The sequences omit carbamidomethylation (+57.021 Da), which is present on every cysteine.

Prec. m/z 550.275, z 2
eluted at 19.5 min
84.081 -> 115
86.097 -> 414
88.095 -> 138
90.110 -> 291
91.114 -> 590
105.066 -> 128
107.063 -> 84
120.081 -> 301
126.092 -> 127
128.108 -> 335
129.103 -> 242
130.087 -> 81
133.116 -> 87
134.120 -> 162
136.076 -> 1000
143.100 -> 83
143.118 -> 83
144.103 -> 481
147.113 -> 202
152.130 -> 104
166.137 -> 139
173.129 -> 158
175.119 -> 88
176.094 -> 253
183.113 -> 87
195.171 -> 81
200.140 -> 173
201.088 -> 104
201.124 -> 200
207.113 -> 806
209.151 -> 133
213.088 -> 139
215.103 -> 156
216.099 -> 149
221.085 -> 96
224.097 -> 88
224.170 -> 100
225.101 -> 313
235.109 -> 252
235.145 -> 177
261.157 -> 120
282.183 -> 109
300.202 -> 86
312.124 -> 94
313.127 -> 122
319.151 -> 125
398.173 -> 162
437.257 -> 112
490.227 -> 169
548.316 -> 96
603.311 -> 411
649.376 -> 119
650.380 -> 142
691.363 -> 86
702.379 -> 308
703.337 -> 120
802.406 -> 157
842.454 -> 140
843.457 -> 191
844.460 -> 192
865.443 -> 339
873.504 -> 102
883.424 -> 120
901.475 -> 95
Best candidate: AYYVINDNK, very strong, 99%
Mods: none
Chemical formula: C50H74N12O16
Monoisotopic mass: 1098.5346 Da
Measured neutral mass: 1098.535 Da
Order not fixed by the main ion series: A1-Y2, N6-D7
Assignments: 84.081 -> immonium K-NH3; 86.097 -> immonium L/I; 129.103 -> y1-H2O; 130.087 -> y1-NH3; 136.076 -> immonium Y; 147.113 -> y1; 207.113 -> a2; 235.109 -> b2; 261.157 -> y2; 398.173 -> b3; 490.227 -> y4; 603.311 -> y5; 702.379 -> y6; 865.443 -> y7

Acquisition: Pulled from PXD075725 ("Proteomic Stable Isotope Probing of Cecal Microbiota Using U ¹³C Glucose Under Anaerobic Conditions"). Conditions of this sample: organism: mouse cecal microbiota; treatment: 100% U-13C glucose labelling; medium: deoxygenated M9 medium with 0.3 g/L sodium thioglycolate; setting: anaerobic incubation. The peptides result from digestion with trypsin. Acquisition details: instrument Orbitrap Fusion Lumos, fragmentation HCD.